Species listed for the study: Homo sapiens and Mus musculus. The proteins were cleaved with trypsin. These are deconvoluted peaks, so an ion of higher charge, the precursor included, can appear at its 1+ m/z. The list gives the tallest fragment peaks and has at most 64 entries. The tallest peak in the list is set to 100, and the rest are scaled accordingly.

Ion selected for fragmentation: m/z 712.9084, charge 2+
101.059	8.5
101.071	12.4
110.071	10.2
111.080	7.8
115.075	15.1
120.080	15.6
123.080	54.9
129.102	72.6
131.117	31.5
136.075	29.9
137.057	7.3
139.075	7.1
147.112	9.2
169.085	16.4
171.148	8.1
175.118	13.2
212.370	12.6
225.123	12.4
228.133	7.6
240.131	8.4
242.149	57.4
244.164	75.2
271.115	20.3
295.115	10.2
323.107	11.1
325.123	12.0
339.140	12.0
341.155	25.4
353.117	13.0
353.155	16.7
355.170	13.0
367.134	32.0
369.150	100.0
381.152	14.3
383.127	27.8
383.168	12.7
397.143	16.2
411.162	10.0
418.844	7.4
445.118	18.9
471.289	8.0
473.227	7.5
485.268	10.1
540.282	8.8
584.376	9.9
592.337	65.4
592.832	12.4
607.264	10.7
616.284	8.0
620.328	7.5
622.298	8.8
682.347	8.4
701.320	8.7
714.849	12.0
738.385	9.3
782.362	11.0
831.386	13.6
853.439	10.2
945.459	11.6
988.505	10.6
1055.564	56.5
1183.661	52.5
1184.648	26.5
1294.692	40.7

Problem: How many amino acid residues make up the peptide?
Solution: 12 residues long.

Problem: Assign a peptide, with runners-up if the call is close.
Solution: IQKDINELNLPK
How sure: 0.99
Alternative assignments: -

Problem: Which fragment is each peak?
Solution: 101.071 is Q immonium | 129.102 is y1-H2O | 147.112 is y1 | 225.123 is b2-NH3 | 242.149 is b2 | 244.164 is y2 | 471.289 is y4 | 485.268 is b4 | 584.376 is y5 | 592.337 is y10 2+ | 1055.564 is y9 | 1183.661 is y10 | 1294.692 is y11-NH3

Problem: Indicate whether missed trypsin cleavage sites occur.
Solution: Total missed: 1 (after K3).